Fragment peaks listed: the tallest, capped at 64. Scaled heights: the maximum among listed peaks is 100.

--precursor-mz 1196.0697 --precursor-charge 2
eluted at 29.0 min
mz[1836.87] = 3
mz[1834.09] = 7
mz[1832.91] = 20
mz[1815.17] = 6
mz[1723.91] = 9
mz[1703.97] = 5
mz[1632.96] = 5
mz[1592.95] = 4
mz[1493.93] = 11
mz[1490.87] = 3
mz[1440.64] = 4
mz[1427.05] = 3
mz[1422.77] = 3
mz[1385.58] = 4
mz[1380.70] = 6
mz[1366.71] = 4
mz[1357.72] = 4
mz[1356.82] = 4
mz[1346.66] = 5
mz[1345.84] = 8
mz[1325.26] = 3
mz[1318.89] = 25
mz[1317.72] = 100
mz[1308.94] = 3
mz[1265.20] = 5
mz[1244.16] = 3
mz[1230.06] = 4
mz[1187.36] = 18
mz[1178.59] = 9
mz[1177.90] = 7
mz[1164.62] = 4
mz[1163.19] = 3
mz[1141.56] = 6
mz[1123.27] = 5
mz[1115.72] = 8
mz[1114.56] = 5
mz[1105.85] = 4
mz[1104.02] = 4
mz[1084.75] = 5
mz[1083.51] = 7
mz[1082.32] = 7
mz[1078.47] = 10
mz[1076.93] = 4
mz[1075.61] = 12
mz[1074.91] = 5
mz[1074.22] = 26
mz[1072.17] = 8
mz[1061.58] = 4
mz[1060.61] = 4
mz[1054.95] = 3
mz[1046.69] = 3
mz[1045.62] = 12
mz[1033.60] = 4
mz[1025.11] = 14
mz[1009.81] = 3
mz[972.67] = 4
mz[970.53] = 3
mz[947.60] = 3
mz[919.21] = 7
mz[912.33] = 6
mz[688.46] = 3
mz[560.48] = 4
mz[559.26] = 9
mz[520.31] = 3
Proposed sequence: EVNPDIMVIC(+57.02)HGGPIAEPEDAK 0.99
Modified residues: carbamidomethylation on C10
Calculated mass: 2390.1246 Da
Precursor mass error: +0.1 ppm
Matched intensity: 25%
Bond coverage: 10 of 21
Source protein: Phosphoenolpyruvate hydrolase family protein (B2M23_05605, A0AAC9QSX3)
Position in protein: 216-237
Organism: Eubacterium limosum
Precursor neutral mass: 2390.125 Da
Identified fragments:
ion	m/z
b17	1832.91
precursor-H2O++	1187.36
y19++	1025.11
y14	1493.93
y5	559.26
y16	1723.91
b17 isotope	1834.09
y17++	919.21
y13	1380.70
b15	1632.96
b16	1703.97
y15	1592.95
y17	1836.87
y6	688.46
b13	1422.77

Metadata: Sample from Eubacterium limosum. Conditions of this sample: strain: ATCC 8486; material: cells; medium: defined medium with 50 mM proline betaine; treatment: growth substrate proline betaine. The proteins were cleaved with trypsin. MS/MS acquired on Orbitrap Fusion. The fragment scans are low resolution (about ±0.5 m/z).